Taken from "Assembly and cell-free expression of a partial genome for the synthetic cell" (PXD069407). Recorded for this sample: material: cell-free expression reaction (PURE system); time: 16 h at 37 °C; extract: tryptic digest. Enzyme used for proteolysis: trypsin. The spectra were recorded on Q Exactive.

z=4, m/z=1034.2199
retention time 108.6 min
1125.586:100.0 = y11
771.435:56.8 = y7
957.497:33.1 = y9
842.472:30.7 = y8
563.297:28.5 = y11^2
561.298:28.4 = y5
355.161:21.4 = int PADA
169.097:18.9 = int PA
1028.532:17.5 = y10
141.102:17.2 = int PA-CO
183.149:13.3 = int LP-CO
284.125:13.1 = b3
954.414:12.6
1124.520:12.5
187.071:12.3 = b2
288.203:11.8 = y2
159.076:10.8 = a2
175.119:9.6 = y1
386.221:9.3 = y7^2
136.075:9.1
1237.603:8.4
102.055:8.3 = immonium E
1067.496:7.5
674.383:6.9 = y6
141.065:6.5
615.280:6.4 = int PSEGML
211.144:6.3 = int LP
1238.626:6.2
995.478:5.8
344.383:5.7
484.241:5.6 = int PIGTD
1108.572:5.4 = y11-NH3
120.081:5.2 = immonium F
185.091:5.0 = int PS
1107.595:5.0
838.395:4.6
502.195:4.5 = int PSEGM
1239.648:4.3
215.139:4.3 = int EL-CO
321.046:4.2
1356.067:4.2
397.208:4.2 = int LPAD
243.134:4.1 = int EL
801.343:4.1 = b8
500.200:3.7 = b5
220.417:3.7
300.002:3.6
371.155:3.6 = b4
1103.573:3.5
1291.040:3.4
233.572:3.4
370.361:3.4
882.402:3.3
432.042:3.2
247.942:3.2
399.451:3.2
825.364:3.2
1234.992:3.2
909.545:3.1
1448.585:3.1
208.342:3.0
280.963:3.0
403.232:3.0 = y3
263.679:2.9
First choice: GEPSEGMLC[+305.0682]SFSELGISDDHSGIIELPADAPIGTDIR
Estimated confidence: 30%
Next best: another sequence or form, 70%
Observed mass: 4132.850 Da